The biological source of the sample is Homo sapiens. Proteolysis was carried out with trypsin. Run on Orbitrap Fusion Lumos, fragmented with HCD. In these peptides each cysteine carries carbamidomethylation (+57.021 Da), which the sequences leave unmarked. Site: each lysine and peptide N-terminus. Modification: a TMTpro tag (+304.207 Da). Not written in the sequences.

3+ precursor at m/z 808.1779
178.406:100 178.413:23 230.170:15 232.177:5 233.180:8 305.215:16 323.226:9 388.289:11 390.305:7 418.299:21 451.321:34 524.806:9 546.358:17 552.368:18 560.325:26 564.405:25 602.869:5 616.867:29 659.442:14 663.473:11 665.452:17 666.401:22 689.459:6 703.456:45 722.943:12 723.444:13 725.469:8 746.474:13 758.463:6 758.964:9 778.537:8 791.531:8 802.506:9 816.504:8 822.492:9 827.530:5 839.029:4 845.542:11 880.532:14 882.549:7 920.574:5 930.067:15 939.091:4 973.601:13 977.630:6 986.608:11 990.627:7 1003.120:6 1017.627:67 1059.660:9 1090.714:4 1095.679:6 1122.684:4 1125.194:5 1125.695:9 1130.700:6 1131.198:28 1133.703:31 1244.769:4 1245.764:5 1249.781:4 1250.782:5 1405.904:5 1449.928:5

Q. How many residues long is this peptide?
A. Peptide length = 13 residues.

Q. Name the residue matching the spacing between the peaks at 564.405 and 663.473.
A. The two peaks differ by 99.068; this matches valine (V), residue mass 99.068.

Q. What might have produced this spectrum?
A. LQLSVQKPEQVIK (firm)

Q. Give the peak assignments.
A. 451.321 (y1+); 564.405 (y2+); 663.473 (y3+); 791.531 (y4+); 920.574 (y5+); 1017.627 (y6+); 1449.928 (y7+); 725.469 (y7++); 839.029 (y9++); 882.549 (y10++); 939.091 (y11++); 1003.120 (y12++); 418.299 (b1+); 546.358 (b2+); 659.442 (b3+); 746.474 (b4+); 845.542 (b5+); 973.601 (b6+); 1405.904 (b7+); 703.456 (b7++); 816.504 (b9++); 880.532 (b10++); 930.067 (b11++); 986.608 (b12++); 827.530 (b5-H2O+); 390.305 (a1+); 802.506 (p-NH3+++); 305.215 (tag ion)